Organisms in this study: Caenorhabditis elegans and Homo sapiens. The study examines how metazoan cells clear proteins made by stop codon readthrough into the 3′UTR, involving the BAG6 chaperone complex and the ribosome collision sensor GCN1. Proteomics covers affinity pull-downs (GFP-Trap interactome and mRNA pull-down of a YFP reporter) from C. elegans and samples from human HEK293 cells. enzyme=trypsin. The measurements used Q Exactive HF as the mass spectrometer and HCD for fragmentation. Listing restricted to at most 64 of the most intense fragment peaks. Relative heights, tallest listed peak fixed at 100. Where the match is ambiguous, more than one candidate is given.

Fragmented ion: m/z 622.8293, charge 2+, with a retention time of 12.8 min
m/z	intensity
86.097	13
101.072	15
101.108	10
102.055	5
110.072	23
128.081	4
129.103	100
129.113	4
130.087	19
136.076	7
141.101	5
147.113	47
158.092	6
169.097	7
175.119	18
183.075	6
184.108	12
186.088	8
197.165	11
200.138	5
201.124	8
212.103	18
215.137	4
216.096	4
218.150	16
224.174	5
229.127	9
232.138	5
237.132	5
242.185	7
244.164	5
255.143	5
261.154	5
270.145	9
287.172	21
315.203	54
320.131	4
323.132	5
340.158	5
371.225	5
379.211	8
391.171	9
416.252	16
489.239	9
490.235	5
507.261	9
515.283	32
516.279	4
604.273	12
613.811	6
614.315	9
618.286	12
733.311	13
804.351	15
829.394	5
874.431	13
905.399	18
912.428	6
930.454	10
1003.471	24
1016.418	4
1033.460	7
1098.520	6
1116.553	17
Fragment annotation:
147.113: y1
218.150: y2
315.203: y3
416.252: y4
874.431: y8
1003.471: y9
1116.553: y10
242.185: b2
371.225: b3
930.454: b8
129.103: y1-H2O
130.087: y1-NH3
200.138: y2-H2O
201.124: y2-NH3
224.174: b2-H2O
101.108: a1
614.315: precursor-NH3++
270.145: internal TPA
86.097: imm L/I
101.072: imm Q
102.055: imm E
Assignment: KLESNQETPAK
Probability correct: 99%
Modified residues: none | Elemental formula: C52H89N15O20 | Error: +2.6 ppm | Intensity explained: 51% | Backbone bonds with an ion: 7 of 10 | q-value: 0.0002 | Protein match: Arrestin C-terminal-like domain-containing protein (arrd-25, Q17624)